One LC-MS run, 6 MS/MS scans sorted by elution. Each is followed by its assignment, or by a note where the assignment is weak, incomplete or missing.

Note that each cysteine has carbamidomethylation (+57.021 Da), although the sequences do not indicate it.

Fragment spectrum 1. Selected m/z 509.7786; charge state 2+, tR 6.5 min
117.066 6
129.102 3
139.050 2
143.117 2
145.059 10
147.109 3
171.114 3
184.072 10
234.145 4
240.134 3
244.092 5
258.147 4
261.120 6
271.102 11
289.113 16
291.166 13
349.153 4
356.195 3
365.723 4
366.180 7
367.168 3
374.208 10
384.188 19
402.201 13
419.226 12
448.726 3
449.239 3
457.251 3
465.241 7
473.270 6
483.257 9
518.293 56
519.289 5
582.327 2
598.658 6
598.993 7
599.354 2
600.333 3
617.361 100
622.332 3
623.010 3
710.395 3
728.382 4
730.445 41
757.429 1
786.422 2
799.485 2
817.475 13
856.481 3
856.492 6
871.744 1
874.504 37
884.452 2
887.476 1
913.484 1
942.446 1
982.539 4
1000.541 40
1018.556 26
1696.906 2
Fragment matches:
117.07	a2
129.10	y1-H2O
145.06	b2
184.07	b3-H2O
234.15	y2
261.12	a4
271.10	b4-H2O
289.11	b4
291.17	y3
365.72	y7++
384.19	b5-H2O
402.20	b5
419.23	y4
483.26	b6-H2O
518.29	y5
582.33	b7-H2O
599.35	y6-H2O
600.33	b7
617.36	y6
710.40	b8-H2O
728.38	b8
730.45	y7
817.48	y8
856.49	y9-H2O
874.50	y9
1018.56	p
Matches:
* GSGSIVVQGSK (99%)

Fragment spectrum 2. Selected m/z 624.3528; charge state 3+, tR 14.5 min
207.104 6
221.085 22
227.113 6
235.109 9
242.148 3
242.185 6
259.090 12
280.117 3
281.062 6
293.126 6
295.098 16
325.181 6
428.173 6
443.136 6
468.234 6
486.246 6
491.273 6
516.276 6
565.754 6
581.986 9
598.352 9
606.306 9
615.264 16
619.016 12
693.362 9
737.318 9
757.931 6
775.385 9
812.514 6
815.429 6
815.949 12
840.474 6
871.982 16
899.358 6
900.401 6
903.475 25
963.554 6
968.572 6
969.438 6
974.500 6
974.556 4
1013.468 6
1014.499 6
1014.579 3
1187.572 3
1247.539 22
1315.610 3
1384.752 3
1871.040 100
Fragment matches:
242.19	b2
468.23	b4-H2O
486.25	b4
491.27	y4
516.28	y9++
606.31	y5
757.93	y13++
815.43	y14++
840.47	b7
871.98	y15++
903.48	y8
968.57	b8
1871.04	p
Matches:
* KIDEQIIKPSIDGMRK (90%)

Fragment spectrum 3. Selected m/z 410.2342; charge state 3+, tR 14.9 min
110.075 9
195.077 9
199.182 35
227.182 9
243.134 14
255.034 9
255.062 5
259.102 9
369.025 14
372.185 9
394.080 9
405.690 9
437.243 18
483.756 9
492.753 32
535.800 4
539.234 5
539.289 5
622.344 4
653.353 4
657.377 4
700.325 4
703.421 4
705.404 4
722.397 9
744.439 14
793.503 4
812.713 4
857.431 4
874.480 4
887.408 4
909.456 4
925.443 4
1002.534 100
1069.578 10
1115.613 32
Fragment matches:
199.18	a2
243.13	internal-LE
437.24	y7++
492.75	y8-H2O++
744.44	y6
909.46	b8-NH3
1002.53	y8
1115.61	y9
Matches:
* LLEEVDNLRK (85%)

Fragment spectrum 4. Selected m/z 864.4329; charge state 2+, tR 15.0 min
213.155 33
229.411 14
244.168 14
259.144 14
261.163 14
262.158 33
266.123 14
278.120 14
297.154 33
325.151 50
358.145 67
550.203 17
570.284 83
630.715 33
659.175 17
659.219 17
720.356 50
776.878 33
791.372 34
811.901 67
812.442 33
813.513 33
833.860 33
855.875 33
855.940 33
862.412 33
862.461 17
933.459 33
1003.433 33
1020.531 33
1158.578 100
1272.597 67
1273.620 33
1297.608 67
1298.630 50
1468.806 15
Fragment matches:
213.16	b2
297.15	internal-PQA
570.28	b5
720.36	y6
791.37	y7
862.41	y8
933.46	y9
1158.58	y11
1272.60	y12
Matches:
* VLNENPQAAASLDTER (90%)

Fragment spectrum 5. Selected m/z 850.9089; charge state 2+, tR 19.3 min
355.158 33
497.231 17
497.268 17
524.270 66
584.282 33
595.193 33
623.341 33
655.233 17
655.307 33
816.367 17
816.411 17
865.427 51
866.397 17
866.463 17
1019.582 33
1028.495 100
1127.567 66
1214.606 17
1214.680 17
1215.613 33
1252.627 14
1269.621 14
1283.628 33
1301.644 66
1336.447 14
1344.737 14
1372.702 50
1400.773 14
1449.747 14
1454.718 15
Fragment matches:
524.27	y4
623.34	y5
655.31	b8-H2O
865.43	y8
1028.50	y9
1127.57	y10
1214.61	y11
1283.63	y12-H2O
1301.64	y12
Matches:
* AGAEASSVYNGAVDYVK (90%)

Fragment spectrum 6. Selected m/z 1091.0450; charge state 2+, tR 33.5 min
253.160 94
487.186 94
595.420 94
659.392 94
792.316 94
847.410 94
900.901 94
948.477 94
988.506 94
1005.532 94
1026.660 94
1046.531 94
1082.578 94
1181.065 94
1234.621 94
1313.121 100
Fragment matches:
659.39	y5
988.51	y8
1234.62	y10
Matches:
* GSNVDDFVIFVDDVNLREK (60%)

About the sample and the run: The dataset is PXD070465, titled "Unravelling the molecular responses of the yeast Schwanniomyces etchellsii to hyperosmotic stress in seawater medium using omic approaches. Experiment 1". Cells lysed, protein cleaned on 1D SDS-PAGE gel, trypsin digestion; nanoLC C18, 45 min gradient, TripleTOF 6600plus in SWATH mode, spectral library from gel slices. Experimental condition: organism: Schwanniomyces etchellsii; strain: CECT 11406; material: yeast cells. Proteolytic enzyme: trypsin. MS instrument: TripleTOF 6600+.